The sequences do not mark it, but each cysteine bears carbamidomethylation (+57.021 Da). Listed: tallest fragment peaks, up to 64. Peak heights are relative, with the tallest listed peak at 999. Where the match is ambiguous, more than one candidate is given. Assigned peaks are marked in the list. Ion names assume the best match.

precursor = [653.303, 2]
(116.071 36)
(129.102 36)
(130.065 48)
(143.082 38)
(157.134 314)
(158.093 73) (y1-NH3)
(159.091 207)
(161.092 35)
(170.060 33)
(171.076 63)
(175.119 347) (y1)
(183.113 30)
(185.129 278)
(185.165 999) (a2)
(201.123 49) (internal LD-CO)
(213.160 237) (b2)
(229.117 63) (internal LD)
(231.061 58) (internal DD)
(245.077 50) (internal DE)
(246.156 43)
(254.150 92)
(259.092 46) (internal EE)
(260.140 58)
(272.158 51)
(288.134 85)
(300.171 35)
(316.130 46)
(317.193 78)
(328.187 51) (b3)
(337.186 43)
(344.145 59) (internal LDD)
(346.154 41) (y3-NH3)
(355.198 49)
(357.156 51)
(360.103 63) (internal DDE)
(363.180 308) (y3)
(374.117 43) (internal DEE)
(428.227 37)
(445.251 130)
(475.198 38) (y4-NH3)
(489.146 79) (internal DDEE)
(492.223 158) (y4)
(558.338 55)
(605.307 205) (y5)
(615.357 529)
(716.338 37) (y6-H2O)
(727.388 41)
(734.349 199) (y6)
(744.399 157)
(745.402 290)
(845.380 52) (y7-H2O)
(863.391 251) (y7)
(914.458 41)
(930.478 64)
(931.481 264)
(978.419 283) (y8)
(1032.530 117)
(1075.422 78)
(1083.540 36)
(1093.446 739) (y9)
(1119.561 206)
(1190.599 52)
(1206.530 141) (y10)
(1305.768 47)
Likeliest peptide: VLDDEEIEGMR
Certainty: 99%
Mods: none; Chemical formula: C53H88N14O22S; Share of listed intensity explained: 55%; Backbone bonds with an ion: 9 of 10; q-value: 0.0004

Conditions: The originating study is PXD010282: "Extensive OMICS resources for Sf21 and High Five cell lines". The study's record names Spodoptera frugiperda and Trichoplusia ni. Sample conditions: strain: Sf21; material: cells; extract: tryptic peptides, high pH reversed-phase prefractionated; method: MaxQuant Andromeda peak list, HCD FTMS. Protease used: trypsin. The software merged each recognised isotope cluster into one peak at charge 1.